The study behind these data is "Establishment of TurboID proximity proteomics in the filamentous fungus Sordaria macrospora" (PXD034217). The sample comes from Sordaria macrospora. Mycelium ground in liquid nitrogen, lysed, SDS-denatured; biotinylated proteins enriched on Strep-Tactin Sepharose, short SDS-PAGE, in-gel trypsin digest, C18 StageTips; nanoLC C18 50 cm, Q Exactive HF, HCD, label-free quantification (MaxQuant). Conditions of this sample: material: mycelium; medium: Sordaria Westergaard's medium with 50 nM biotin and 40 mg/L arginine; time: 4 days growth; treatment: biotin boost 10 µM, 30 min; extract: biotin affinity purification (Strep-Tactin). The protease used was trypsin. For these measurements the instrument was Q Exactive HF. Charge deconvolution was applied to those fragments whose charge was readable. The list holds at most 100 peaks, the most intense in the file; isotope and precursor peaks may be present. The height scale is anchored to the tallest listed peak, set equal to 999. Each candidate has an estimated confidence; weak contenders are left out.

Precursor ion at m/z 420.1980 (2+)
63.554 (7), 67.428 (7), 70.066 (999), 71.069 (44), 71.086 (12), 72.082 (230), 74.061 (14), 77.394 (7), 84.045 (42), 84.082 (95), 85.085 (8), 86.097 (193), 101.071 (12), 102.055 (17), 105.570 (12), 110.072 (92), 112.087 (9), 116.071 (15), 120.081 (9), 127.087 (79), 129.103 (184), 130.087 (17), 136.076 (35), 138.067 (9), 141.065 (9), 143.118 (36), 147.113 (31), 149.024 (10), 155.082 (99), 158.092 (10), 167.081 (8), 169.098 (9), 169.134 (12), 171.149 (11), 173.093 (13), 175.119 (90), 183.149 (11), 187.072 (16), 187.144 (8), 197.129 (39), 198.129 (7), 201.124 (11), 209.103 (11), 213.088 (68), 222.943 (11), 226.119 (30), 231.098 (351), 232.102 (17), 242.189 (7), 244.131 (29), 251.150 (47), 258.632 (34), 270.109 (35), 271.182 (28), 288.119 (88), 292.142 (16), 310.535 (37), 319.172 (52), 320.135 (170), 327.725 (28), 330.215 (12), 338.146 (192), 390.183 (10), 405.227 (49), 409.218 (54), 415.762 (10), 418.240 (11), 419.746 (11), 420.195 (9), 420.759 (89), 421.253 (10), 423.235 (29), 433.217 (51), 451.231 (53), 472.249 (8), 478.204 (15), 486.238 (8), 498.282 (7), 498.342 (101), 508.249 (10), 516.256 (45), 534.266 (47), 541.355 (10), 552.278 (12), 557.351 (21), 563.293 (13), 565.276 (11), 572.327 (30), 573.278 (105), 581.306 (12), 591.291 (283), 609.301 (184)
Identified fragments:
- 74.061: immonium T
- 84.045: immonium E-H2O
- 102.055: a1
- 112.087: immonium R-NH3
- 120.081: immonium F
- 158.092: y1-NH3
- 175.119: y1
- 213.088: b2-H2O
- 231.098: b2
- 232.102: b2 M+1
- 270.109: b3-H2O
- 288.119: b3
- 433.217: y3-H2O
- 451.231: y3
- 534.266: y4-H2O
- 552.278: y4
- 591.291: y5-H2O
- 609.301: y5
Suggested sequence: ETGTEFR (85%); or none of these (15%)
Precursor mass error: -0.8 ppm; Matched intensity: 27%; Bonds covered: 4 of 6; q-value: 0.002; Stretches of unproven order: E1-T2, E5-F6